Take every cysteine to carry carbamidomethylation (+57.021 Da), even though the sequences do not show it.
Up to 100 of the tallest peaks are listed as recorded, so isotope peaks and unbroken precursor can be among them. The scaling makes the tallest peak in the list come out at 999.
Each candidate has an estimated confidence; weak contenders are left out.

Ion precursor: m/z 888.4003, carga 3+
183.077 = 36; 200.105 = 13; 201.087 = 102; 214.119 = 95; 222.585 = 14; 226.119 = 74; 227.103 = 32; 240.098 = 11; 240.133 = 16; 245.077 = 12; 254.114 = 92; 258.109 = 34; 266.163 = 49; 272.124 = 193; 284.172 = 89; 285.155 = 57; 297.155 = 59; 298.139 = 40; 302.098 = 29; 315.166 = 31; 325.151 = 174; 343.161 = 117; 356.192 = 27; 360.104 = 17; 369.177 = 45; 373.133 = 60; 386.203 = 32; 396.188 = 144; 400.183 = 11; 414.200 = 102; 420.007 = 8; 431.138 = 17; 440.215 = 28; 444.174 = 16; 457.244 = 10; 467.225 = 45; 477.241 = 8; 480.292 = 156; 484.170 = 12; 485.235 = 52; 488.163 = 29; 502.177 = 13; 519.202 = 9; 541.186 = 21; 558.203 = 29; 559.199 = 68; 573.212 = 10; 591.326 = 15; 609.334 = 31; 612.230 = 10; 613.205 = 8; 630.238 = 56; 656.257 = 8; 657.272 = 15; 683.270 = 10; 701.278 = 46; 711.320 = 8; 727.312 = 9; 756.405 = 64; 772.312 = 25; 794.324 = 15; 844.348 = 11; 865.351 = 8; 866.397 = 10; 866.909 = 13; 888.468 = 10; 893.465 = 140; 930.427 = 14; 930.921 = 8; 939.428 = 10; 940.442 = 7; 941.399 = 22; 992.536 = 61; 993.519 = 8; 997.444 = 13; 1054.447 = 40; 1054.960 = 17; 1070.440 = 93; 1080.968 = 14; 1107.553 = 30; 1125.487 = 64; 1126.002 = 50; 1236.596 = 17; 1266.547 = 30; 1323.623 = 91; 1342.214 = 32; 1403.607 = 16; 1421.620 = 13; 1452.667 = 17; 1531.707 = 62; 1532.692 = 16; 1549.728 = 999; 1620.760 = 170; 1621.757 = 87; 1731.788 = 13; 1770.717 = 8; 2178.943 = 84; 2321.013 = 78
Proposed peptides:
* EAAAAAADDEQAPESEDVHFEPVHK	0.99
Elemental formula: C113H167N31O44
Error: +0.3 ppm
Intensity explained: 82%
Backbone bonds with an ion: 19 of 24
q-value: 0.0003
Precursor neutral mass: 2662.179 Da
Order not fixed by the main ion series: E1-A2, E10-Q11, P22-V23, H24-K25
Marked peaks:
mz,ion
1549.728,y13
272.124,b3
325.151,b4-H2O
1620.760,y14
480.292,y4
396.188,b5-H2O
893.465,y7
343.161,b4
414.200,b5
201.087,b2
214.119,AAA internal
254.114,b3-H2O
1323.623,y11
284.172,y2
1621.757,y14 M+1
2178.943,y19
2321.013,y21
756.405,y6
1125.487,y20^2
1531.707,y13-H2O
992.536,y8
373.133,DEQ internal
297.155,QAP internal
285.155,AAAA internal
485.235,b6
266.163,y2-H2O
467.225,b6-H2O
298.139,APE internal
1054.447,y18^2
183.077,b2-H2O
258.109,EQ internal
386.203,a5
227.103,PE internal
315.166,a4
609.334,y5
1107.553,y9
488.163,DDEQ internal
558.203,PESED internal
302.098,ADD internal
1236.596,y10
431.138,ADDE internal
360.104,DDE internal
1452.667,y12
444.174,DEQA internal
591.326,y5-H2O
657.272,PESEDV internal
930.427,y16-H2O^2
1080.968,y19-H2O^2
1731.788,y15-NH3
200.105,QA internal
245.077,DE internal
240.098,EQ-H2O internal
939.428,y16^2
866.397,y15-NH3^2
1770.717,b18
930.921,y16-H2O^2 M+1

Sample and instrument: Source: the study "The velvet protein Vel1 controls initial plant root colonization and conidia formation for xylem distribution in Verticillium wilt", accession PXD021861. In terms of species, the sample is from Verticillium dahliae JR2. Recorded for this sample: strain: JR2; material: mycelium; medium: potato dextrose medium; time: 72 h growth; extract: GFP-Trap affinity pull-down. Proteins were digested with trypsin. Which instrument? Q Exactive HF. Where isotope peaks gave a fragment's charge, it was converted to its singly charged m/z.